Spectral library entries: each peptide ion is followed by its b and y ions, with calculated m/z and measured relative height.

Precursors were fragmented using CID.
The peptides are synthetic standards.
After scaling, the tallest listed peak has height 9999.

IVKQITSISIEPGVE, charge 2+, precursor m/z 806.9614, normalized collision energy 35
247.129	200 "y2"
304.150	202 "y3"
341.255	66 "b3"
401.203	9662 "y4"
442.284	18 "b8²⁺"
469.313	215 "b4"
530.246	2990 "y5"
542.342	68 "b10²⁺"
582.397	936 "b5"
606.864	102 "b11²⁺"
643.330	285 "y6"
655.390	172 "b12²⁺"
683.445	1362 "b6"
700.885	467 "y13²⁺"
730.362	4399 "y7"
733.435	1783 "b14²⁺"
750.419	105 "y14²⁺"
770.477	799 "b7"
843.446	563 "y8"
883.561	7597 "b8"
930.478	1033 "y9"
970.593	778 "b9"
1031.526	1148 "y10"
1083.677	6210 "b10"
1144.610	174 "y11"
1212.720	9999 "b11"
1272.668	346 "y12"
1309.773	24 "b12"
1366.794	214 "b13"
1400.763	152 "y13"
1465.862	65 "b14"

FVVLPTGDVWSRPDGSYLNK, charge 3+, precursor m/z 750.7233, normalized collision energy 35
247.144	1041 "b2"
261.156	71 "y2"
269.155	5 "y4²⁺"
341.182	13 "y6²⁺"
346.213	1566 "b3"
374.240	17 "y3"
447.222	29 "y8²⁺"
459.297	1041 "b4"
525.272	72 "y9²⁺"
537.303	26 "y4"
556.349	77 "b5"
568.788	68 "y10²⁺"
624.335	21 "y5"
657.397	90 "b6"
661.828	107 "y11²⁺"
679.367	124 "b12²⁺"
681.357	189 "y6"
711.362	185 "y12²⁺"
714.419	182 "b7"
768.876	117 "y13²⁺"
785.407	45 "b14²⁺"
796.384	37 "y7"
797.386	342 "y14²⁺"
813.917	32 "b15²⁺"
829.445	104 "b8"
847.910	360 "y15²⁺"
857.433	13 "b16²⁺"
893.436	90 "y8"
896.437	9604 "y16²⁺"
928.514	128 "b9"
938.965	32 "b17²⁺"
952.979	4707 "y17²⁺"
995.507	123 "b18²⁺"
1002.513	9999 "y18²⁺"
1049.537	15 "y9"
1052.047	121 "y19²⁺"
1052.529	121 "b19²⁺"
1114.593	29 "b10"
1136.569	3 "y10"
1201.625	22 "b11"
1322.649	8 "y11"
1357.726	5 "b12"
1421.717	18 "y12"
1454.779	3 "b13"
1694.813	1 "y15"
1876.923	1 "b17"

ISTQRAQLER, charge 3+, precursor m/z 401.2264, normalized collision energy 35
175.119	1382 "y1"
201.123	1701 "b2"
209.126	69 "y3²⁺"
273.156	168 "y4²⁺"
293.669	259 "b5²⁺"
302.171	241 "b3"
304.162	509 "y2"
308.674	628 "y5²⁺"
386.725	3227 "y6²⁺"
417.246	529 "y3"
430.230	287 "b4"
450.754	2272 "y7²⁺"
501.278	9999 "y8²⁺"
514.280	904 "b9²⁺"
544.794	7226 "y9²⁺"
545.304	4753 "y4"
586.331	267 "b5"
616.341	146 "y5"
657.368	136 "b6"
772.442	58 "y6"
785.426	9 "b7"
898.510	30 "b8"
900.501	38 "y7"